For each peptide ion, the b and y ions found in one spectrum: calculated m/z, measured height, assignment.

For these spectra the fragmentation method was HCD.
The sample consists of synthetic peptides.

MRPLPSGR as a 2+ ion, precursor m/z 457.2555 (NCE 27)
175.119	80	y1
288.149	400	b2
313.685	90	y6²⁺
391.735	40	y7²⁺
416.225	120	y4
498.286	110	b4
529.309	20	y5
626.362	999	y6
682.370	40	b6
739.392	90	b7

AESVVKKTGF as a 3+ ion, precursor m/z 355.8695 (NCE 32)
166.086	390	y1
201.087	210	b2
223.108	170	y2
288.119	70	b3
290.676	30	y5²⁺
324.155	100	y3
340.211	220	y6²⁺
389.745	150	y7²⁺
433.261	290	y8²⁺
452.250	799	y4
497.782	50	y9²⁺
580.345	999	y5
679.414	749	y6
778.482	60	y7
865.514	20	y8

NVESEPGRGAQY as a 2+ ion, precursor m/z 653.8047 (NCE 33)
182.081	50	y1
214.119	529	b2
310.140	20	y2
343.161	210	b3
374.690	60	y7²⁺
430.193	50	b4
594.299	10	y5
651.321	40	y6
656.289	10	b6
748.374	999	y7
869.411	10	b8
877.416	120	y8
964.448	470	y9
997.470	40	b10
1093.491	609	y10
1125.528	10	b11

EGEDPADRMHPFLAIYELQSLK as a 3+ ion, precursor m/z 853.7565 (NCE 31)
147.113	619	y1
187.071	190	b2
260.197	290	y2
316.114	90	b3
347.229	410	y3
359.211	120	y6²⁺
431.141	130	b4
475.287	240	y4
569.733	470	b10²⁺
588.372	330	y5
618.259	240	b11²⁺
691.793	549	b12²⁺
711.406	230	y12²⁺
717.414	230	y6
748.335	350	b13²⁺
783.854	579	b14²⁺
840.396	200	b15²⁺
870.359	70	b8
880.477	879	y7
923.506	80	y15²⁺
986.449	250	b17²⁺
993.562	519	y8
1001.399	120	b9
1064.599	859	y9
1065.064	190	y18²⁺
1138.458	999	b10
1177.683	480	y10
1324.751	130	y11
1421.804	80	y12

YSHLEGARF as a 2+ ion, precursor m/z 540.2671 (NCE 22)
166.086	60	y1
251.103	20	b2
388.162	190	b3
415.219	999	y7²⁺
450.246	100	y4
457.728	90	b8²⁺
458.735	200	y8²⁺
501.246	130	b4
579.289	260	y5
630.288	80	b5
692.373	270	y6
829.432	40	y7

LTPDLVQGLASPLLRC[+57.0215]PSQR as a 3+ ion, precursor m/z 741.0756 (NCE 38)
175.119	310	y1
215.139	170	b2
487.262	110	y4
563.811	100	y9²⁺
607.327	100	y10²⁺
642.846	210	y11²⁺
647.293	130	y5
699.388	170	y12²⁺
727.898	689	y13²⁺
791.928	999	y14²⁺
824.451	30	b8
841.462	599	y15²⁺
898.004	370	y16²⁺
955.517	240	y17²⁺
1004.044	380	y18²⁺

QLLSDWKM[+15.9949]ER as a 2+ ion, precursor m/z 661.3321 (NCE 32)
175.119	260	y1
242.150	669	b2
304.162	120	y2
355.234	320	b3
383.189	220	y5²⁺
440.703	100	y6²⁺
442.266	30	b4
451.197	290	y3
484.219	330	y7²⁺
540.761	440	y8²⁺
557.293	30	b5
579.292	330	y4
597.303	190	y9²⁺
765.371	669	y5
880.398	350	y6
967.430	999	y7
1080.514	849	y8
1147.545	10	b9
1193.598	60	y9

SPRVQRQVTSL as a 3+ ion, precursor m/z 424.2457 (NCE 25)
132.102	210	y1
219.134	170	y2
320.182	10	y3
362.714	20	b6²⁺
426.744	50	b7²⁺
476.278	170	b8²⁺
526.802	529	b9²⁺
547.309	10	y5
570.318	999	b10²⁺
592.349	20	y10²⁺

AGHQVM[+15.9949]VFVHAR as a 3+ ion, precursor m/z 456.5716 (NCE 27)
129.066	20	b2
175.119	230	y1
192.111	210	y3²⁺
241.645	160	y4²⁺
246.156	190	y2
266.125	260	b3
315.180	150	y5²⁺
320.647	240	b6²⁺
364.714	30	y6²⁺
370.181	180	b7²⁺
383.215	939	y3
394.183	180	b4
438.231	120	y7²⁺
443.716	40	b8²⁺
482.283	999	y4
487.766	120	y8²⁺
493.252	220	b5
551.795	40	y9²⁺
620.324	70	y10²⁺
629.352	759	y5
640.287	360	b6
728.420	350	y6
739.356	310	b7
875.456	30	y7
886.424	90	b8

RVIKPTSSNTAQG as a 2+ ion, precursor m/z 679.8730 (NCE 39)
204.098	430	y2
256.177	190	b2
275.135	90	y3
348.232	70	b6²⁺
369.261	849	b3
492.285	120	b9²⁺
497.356	999	b4
542.809	130	b10²⁺
578.328	230	b11²⁺
642.357	100	b12²⁺
695.456	100	b6
782.488	80	b7
869.520	100	b8
983.563	250	b9
1084.611	150	b10
1155.648	260	b11

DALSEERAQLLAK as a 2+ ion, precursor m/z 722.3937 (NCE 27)
147.113	460	y1
187.071	160	b2
218.150	699	y2
300.155	150	b3
331.234	290	y3
387.187	50	b4
444.318	150	y4
464.782	80	y8²⁺
500.738	330	b9²⁺
529.304	20	y9²⁺
557.280	549	b10²⁺
572.377	30	y5
572.820	190	y10²⁺
613.822	150	b11²⁺
629.362	320	y11²⁺
643.414	50	y6
649.341	60	b12²⁺
664.880	999	y12²⁺
799.515	110	y7
801.374	70	b7
928.557	110	y8
1000.469	440	b9
1057.600	120	y9
1113.553	729	b10
1144.632	270	y10
1226.638	789	b11
1297.675	739	b12